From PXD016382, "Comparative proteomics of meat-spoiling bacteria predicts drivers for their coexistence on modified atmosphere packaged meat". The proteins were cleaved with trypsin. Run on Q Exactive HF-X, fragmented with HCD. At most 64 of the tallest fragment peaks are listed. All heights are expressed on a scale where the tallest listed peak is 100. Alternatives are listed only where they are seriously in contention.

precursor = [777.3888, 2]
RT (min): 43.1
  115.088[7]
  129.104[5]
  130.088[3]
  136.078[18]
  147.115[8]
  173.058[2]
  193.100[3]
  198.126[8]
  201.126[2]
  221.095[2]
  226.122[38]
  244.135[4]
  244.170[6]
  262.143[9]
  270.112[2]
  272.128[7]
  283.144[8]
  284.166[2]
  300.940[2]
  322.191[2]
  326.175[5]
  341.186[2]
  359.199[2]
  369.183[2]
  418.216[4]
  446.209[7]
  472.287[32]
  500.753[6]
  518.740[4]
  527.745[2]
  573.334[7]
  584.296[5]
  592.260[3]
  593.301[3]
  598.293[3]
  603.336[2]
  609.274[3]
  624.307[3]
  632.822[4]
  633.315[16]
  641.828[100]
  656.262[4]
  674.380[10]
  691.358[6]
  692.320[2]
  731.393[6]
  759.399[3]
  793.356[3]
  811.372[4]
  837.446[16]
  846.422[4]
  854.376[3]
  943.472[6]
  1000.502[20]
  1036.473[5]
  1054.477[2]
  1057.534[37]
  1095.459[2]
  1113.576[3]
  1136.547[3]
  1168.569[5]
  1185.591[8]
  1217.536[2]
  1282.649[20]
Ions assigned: 147.115 -> y(1), 262.143 -> y(2), 472.287 -> y(4), 573.334 -> y(5), 674.380 -> y(6), 837.446 -> y(7), 1057.534 -> y(9), 1185.591 -> y(10), 593.301 -> y(10)++, 1282.649 -> y(11), 641.828 -> y(11)++, 691.358 -> y(12)++, 173.058 -> b(2), 272.128 -> b(3), 369.183 -> b(4), 129.104 -> y(1)-H2O, 130.088 -> y(1)-NH3, 1168.569 -> y(10)-NH3, 584.296 -> y(10)-H2O++, 632.822 -> y(11)-H2O++, 633.315 -> y(11)-NH3++, 244.135 -> a(3), 341.186 -> a(4), 193.100 -> internal GY-CO, 198.126 -> internal PQ-CO, 221.095 -> internal GY, 226.122 -> internal PQ, 283.144 -> internal PQG, 326.175 -> internal PLD, 446.209 -> internal PQGY, 609.274 -> internal PQGYY, 136.078 -> Y immonium
Match: GDVPQGYYTTPLDK
Probability: 99%
Could also be: none close
Formula: C70H104N16O24 | Calculated monoisotopic mass: 1552.7409 Da | Mass error: +14.2 ppm | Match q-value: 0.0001 | Neutral mass: 1552.763 Da